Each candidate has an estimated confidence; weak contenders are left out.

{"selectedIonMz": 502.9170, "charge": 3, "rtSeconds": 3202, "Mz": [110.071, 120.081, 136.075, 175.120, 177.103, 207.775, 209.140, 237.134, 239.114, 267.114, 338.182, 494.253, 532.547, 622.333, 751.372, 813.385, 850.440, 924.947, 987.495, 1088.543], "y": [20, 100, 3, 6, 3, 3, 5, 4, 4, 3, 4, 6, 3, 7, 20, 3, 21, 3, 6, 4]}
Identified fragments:
175.120  y1 +R
622.333  y5
751.372  y6 +E
850.440  y7 +V
987.495  y8 +H
494.253  y8 2+
1088.543  y9 +T
177.103  a2
209.140  int HV-CO
237.134  int HV
239.114  int TH
338.182  int VTH
110.071  immonium H
120.081  immonium F
136.075  immonium Y
Best hit: FGDVTHVEANYVR
Reliability: confident, 98%
Chemical formula: C67H99N19O21
Calculated monoisotopic mass: 1505.7263 Da
Mass error: +1.9 ppm
Cleavages seen: 6 of 12
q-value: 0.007
Observed mass: 1505.729 Da
Residues whose order the peaks leave open: F1-V4, A9-V12

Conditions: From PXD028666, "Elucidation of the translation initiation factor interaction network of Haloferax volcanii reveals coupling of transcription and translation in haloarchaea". The origin of the sample is Haloferax volcanii. The study maps the protein-protein interaction network of archaeal translation initiation factors and RNA polymerase subunits in Haloferax volcanii. N-terminally His6-tagged baits were overproduced in deletion or wild-type strains, affinity isolated under high salt, and co-isolated proteins identified by LC-MS/MS, with DHFR-overproducing and empty-vector strains as negative controls, in three biological replicates. Sample details: material: cytoplasmic extract, nickel affinity eluate; extract: His6-tag co-affinity isolation, tryptic digest. The enzyme used for digestion was trypsin. Acquisition details: instrument LTQ Orbitrap Velos, fragmentation HCD.